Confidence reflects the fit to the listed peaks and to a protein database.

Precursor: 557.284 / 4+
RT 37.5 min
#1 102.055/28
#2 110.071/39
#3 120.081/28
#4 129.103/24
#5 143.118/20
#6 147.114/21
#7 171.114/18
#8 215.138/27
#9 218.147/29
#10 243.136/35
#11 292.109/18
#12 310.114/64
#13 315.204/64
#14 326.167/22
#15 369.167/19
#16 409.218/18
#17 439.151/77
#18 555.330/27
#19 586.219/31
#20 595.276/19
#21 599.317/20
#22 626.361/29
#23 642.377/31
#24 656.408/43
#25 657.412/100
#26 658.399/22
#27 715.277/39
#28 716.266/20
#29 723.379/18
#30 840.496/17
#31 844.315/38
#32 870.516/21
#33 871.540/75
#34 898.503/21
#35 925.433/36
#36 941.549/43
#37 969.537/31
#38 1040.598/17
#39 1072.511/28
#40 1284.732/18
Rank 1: DGHEFEEVAAVRVELTEPAK (confidence 90%)
Modified residues: none
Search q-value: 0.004
Taxon: Oryctolagus cuniculus
Neutral mass: 2225.107 Da
Order not shown by the fragments: D1-H3, A9-E17
Peaks accounted for:
102.055 Imm-E
110.071 Imm-H
120.081 Imm-F
129.103 y1-18
147.114 y1
218.147 y2
292.109 b3-18
310.114 b3
315.204 y3
439.151 b4
586.219 b5
642.377 y12^2
715.277 b6
844.315 b7

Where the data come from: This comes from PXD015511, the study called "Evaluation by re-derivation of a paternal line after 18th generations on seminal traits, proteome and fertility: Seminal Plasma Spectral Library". The material is from Oryctolagus cuniculus. The study asks whether 18 generations of selection for daily weight gain in a paternal rabbit line changed semen traits, the seminal plasma and sperm proteome, and fertility, by comparing two groups re-derived from vitrified embryos. These runs form a spectral library: a pool of seminal plasma from both groups, split into gel slices and run in data-dependent mode to support later SWATH quantification. Proteins were cut into peptides with trypsin. Measured on TripleTOF 5600.